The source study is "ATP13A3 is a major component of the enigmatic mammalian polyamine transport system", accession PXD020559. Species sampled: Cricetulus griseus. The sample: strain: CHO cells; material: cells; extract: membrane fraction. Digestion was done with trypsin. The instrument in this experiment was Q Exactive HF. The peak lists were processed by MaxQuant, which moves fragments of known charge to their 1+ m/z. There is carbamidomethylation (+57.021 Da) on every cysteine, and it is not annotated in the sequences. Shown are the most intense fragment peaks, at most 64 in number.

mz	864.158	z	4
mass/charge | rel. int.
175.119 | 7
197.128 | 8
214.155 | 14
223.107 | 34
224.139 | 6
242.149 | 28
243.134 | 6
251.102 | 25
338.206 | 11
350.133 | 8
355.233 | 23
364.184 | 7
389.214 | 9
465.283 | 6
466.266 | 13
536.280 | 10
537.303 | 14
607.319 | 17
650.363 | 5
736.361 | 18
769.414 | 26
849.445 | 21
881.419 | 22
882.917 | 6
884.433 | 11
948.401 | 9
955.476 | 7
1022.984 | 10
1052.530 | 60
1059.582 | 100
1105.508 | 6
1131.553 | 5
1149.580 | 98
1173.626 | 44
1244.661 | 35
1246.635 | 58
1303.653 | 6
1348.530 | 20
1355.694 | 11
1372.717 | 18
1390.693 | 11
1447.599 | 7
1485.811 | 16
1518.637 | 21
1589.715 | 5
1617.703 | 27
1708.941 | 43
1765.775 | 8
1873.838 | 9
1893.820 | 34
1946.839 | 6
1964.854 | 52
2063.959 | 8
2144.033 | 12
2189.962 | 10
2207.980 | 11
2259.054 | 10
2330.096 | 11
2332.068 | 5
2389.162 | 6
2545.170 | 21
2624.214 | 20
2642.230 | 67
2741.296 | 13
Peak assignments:
| m/z | ion |
|---|---|
| 175.119 | y1 +R |
| 769.414 | y6 |
| 884.433 | y7 +D |
| 955.476 | y8 +A |
| 1052.530 | y9 +P |
| 1149.580 | y10 +P |
| 1246.635 | y11 +P |
| 1303.653 | y12 +G |
| 1390.693 | y13 +S |
| 2259.054 | y21 |
| 2330.096 | y22 +A |
| 2545.170 | y24 +SQ |
| 2642.230 | y25 +P |
| 881.419 | y25(3+) |
| 2741.296 | y26 +V |
| 251.102 | b2 +SY |
| 364.184 | b3 +I |
| 1348.530 | b12 |
| 1447.599 | b13 +V |
| 1518.637 | b14 +A |
| 1617.703 | b15 +V |
| 1893.820 | b17 +FE |
| 1964.854 | b18 +A |
| 2207.980 | b21 +VSG |
| 2624.214 | y25-H2O |
| 1946.839 | b18-H2O |
| 2189.962 | b21-H2O |
| 223.107 | a2 |
| 1589.715 | a15 |
| 197.128 | internal VP |
| 243.134 | internal IE |
| 350.133 | internal EGY |
Likeliest peptide: SYIEGYVPSQADVAVFEAVSGPPPADLCHALR with a calcium ion in place of two protons (+37.947 Da); the site is not settled
Confidence in the match: highly likely, 90%